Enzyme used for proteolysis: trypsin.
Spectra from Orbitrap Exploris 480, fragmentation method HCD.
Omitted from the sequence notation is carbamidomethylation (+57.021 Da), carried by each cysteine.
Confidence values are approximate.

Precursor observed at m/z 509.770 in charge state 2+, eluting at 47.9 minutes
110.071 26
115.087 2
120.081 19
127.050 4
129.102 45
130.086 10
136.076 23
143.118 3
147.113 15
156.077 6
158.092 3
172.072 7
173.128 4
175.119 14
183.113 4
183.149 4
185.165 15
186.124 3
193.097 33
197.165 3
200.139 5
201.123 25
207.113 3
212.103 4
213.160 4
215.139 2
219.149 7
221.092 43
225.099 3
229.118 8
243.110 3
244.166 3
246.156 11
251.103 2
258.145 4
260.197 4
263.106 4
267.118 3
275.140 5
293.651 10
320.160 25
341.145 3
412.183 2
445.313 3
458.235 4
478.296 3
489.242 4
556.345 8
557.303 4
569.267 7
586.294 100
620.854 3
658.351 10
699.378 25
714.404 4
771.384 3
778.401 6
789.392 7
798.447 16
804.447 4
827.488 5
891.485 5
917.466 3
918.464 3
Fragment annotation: y1 at 175.119, y2 at 246.156, y4 at 489.242, y5 at 586.294, y5^2 at 293.651, y6 at 699.378, y7 at 798.447, b2 at 221.092, b3 at 320.160, y1-17 at 158.092, y5-17 at 569.267, a2 at 193.097, internal VI-28 at 185.165, internal PN at 212.103, internal VI at 213.160, internal PNE at 341.145, internal PNEA at 412.183, immonium Y at 136.076
Interpretation: GYVIPNEAR 99%
Mods: none
Calculated monoisotopic mass: 1017.5243 Da
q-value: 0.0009